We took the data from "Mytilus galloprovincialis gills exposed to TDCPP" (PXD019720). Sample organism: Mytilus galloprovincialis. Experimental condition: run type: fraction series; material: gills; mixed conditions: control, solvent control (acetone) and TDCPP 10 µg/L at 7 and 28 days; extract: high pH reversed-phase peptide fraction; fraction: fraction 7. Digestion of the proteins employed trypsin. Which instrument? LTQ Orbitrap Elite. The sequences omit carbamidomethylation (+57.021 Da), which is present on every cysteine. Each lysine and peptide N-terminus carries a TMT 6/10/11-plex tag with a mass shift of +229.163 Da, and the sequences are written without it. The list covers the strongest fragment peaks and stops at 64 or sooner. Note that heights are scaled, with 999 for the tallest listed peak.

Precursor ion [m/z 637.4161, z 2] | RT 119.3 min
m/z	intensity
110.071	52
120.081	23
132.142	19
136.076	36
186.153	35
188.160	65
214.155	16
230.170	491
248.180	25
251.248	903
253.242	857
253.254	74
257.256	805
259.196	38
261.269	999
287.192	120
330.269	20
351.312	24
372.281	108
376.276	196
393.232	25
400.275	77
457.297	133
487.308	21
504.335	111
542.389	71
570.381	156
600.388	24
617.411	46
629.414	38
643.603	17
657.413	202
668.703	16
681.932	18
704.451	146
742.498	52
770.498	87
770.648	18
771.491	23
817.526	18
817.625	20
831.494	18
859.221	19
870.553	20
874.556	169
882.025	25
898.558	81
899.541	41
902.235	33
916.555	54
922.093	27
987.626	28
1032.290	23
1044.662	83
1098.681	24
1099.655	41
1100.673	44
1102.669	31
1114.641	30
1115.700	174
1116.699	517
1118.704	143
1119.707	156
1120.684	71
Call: GIGLSLQK
Reliability: likely, 75%
Close rivals: GLGLSLQK [unlikely, 20%]
These differ only by I and L, which have the same mass.
Neutral mass: 1272.818 Da
Peaks accounted for under the best match:
  376.28 y_1 +K
  504.34 y_2 +Q
  704.45 y_4 +SL
  874.56 y_6 +GL
  287.19 b_1 +G
  400.28 b_2 +I
  457.30 b_3 +G
  570.38 b_4 +L
  657.41 b_5 +S
  770.50 b_6 +L
  898.56 b_7 +Q
  487.31 y_2-17
  600.39 y_3-17
  259.20 a_1
  372.28 a_2
  542.39 a_4
  629.41 a_5
  742.50 a_6
  230.17 cleaved tag